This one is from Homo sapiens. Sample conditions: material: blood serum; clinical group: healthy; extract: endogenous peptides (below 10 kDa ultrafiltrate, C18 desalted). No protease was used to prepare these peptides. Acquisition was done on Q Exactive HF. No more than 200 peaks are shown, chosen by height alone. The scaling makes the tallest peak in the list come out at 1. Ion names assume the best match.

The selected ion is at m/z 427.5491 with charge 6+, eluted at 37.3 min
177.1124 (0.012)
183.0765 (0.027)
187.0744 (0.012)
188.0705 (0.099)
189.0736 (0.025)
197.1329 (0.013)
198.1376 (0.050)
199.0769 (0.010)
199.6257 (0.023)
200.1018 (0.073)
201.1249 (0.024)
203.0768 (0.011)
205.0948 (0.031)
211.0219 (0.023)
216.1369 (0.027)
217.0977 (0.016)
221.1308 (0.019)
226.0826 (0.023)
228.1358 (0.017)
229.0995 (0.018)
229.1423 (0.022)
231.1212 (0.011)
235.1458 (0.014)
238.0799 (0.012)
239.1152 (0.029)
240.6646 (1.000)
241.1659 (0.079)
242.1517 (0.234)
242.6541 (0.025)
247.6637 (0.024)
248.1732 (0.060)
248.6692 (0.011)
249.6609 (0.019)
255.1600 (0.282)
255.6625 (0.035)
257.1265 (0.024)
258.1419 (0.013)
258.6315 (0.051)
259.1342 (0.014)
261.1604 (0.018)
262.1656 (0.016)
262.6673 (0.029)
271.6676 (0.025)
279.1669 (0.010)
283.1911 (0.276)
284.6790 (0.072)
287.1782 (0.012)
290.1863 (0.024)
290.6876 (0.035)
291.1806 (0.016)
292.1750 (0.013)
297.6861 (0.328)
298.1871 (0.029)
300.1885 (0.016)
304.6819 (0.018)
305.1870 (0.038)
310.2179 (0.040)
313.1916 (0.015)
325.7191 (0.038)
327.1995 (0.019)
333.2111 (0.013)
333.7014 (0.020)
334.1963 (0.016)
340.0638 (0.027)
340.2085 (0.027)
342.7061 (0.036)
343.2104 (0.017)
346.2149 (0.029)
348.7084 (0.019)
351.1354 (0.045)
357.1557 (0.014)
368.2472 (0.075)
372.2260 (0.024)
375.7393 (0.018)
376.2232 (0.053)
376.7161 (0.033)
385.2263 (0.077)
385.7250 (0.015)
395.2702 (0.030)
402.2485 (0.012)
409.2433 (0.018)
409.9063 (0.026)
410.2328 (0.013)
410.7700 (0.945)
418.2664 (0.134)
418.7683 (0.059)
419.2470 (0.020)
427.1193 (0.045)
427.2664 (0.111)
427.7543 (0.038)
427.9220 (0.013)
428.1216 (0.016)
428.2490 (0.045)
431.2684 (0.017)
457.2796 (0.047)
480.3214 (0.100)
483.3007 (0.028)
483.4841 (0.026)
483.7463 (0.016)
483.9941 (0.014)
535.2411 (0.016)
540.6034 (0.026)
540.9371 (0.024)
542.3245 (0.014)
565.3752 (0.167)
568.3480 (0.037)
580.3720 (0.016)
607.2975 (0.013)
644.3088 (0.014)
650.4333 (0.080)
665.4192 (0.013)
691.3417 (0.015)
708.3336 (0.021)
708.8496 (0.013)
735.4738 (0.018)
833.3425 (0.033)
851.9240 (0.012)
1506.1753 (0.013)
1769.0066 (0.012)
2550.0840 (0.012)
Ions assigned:
183.0765 → b2-NH3
200.1018 → b2
239.1152 → y2-H2O
257.1265 → y2
258.6315 → y4²⁺
259.1342 → y4²⁺ 13C
313.1916 → b3
357.1557 → y9³⁺
385.2263 → y3
535.2411 → y9²⁺
540.6034 → y14³⁺
540.9371 → y14³⁺ 13C
607.2975 → y16³⁺
691.3417 → y12²⁺
833.3425 → y7
Top hit: AQINQGESITHALKHVSDDMKTH
How sure: probable
PTMs: none
Elemental formula: C107H174N34O37S
Calculated monoisotopic mass: 2559.2500 Da
Error: +0.4 ppm
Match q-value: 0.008
Protein match: Adenylyl cyclase-associated protein 1 (CAP1, Q01518)